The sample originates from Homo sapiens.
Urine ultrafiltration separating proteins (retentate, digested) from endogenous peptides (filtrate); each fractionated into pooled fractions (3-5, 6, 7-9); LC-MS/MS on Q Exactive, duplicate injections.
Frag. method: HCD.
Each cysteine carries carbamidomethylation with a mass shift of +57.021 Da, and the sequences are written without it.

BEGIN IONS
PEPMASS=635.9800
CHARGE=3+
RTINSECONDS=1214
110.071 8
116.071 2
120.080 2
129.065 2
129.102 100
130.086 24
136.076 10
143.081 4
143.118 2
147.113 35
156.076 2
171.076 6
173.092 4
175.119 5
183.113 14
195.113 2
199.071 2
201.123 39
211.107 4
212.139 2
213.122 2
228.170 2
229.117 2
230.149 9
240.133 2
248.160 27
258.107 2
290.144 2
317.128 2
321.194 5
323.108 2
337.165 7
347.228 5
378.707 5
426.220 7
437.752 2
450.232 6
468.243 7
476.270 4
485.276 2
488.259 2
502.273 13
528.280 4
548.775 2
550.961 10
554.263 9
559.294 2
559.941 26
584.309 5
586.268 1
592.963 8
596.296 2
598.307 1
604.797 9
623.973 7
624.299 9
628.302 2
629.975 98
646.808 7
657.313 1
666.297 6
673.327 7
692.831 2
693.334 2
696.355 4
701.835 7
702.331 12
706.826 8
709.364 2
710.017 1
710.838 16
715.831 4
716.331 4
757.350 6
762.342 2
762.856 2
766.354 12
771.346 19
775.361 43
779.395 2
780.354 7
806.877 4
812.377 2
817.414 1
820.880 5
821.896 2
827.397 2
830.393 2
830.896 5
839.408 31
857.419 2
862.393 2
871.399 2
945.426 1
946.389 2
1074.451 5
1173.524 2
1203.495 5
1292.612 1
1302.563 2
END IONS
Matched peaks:
mz,ion
147.11,y1
248.16,y2
347.23,y3
476.27,y4
437.75,y7^2
502.27,y8^2
1292.61,y10
646.81,y10^2
710.84,y11^2
775.36,y12^2
839.41,y13^2
559.94,y13^3
592.96,y14^3
229.12,b2
715.83,b11^2
780.35,b12^2
129.10,y1-H2O
130.09,y1-NH3
230.15,y2-H2O
116.07,y2-NH3^2
701.84,y11-H2O^2
702.33,y11-NH3^2
766.35,y12-H2O^2
830.90,y13-NH3^2
211.11,b2-H2O
468.24,b4-H2O
706.83,b11-H2O^2
771.35,b12-H2O^2
820.88,b13-H2O^2
871.40,b14-H2O^2
201.12,a2
629.98,p-H2O^3
228.17,int. VK
258.11,int. EQ
528.28,int. EERI
716.33,b11^2 13C
Peptide call: EVKEQCEERIEEVTK
Reliability: 0.99
Lower-ranked matches: none in contention
Modifications: only the fixed ones
Calculated monoisotopic mass: 1904.9150 Da
Backbone bonds with an ion: 11 of 14
From protein: Golgi membrane protein 1 (GOLM1, Q8NBJ4)
Organism: Homo sapiens
Precursor neutral mass: 1904.918 Da
Stretches of unproven order: C6-E7, R9-E11